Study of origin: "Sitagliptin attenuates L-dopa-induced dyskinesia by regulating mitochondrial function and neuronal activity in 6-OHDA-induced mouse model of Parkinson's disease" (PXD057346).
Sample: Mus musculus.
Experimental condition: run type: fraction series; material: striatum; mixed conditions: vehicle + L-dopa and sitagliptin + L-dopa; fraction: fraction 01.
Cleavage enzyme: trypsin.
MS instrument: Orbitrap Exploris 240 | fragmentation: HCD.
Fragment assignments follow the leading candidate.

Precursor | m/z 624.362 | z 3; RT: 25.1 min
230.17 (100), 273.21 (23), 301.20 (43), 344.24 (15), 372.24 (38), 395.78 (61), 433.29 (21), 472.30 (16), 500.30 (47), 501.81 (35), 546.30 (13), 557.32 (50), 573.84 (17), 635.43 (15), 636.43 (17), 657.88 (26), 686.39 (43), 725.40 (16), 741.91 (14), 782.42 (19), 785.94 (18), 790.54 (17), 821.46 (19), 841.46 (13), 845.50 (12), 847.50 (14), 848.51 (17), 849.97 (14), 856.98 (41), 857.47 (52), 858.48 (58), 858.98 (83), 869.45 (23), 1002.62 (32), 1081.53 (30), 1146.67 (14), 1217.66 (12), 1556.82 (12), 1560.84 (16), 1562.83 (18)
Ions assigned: y2 +GK(+229.16) at 433.29; y3 +K(+229.16) at 790.54; y3^2 at 395.78; y5 +PD at 1002.62; y5^2 at 501.81; y7 +GS at 1146.67; y7^2 at 573.84; y9^2 +PA at 657.88; y10^2 +G at 686.39; y12^2 +AQ at 785.94; b1 +(+229.16)-A at 301.20; b2 +A at 372.24; b3 +Q at 500.30; b4 +G at 557.32; b6 +PA at 725.40; b7 +G at 782.42; b8 +S at 869.45; b10 +PD at 1081.53; y11-NH3^2 at 741.91; a1 at 273.21; a2 at 344.24; a3 at 472.30; a8 at 841.46; intact tag at 230.17
Likeliest peptide: (+229.16)-AAQGPAGSPDK(+229.16)GK(+229.16)
Est. probability: 99%
Modifications: a TMT 6/10/11-plex tag on the N-terminus, a TMT 6/10/11-plex tag on K11 and a TMT 6/10/11-plex tag on K13; Formula: C73[13C]12H142N19[15N]3O24; Matched intensity: 64%; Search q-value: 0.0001; Protein match: SRC kinase signaling inhibitor 1 (Srcin1, Q9QWI6); Position in protein: 1178-1190; Protein's organism: Mus musculus; Observed mass: 1870.064 Da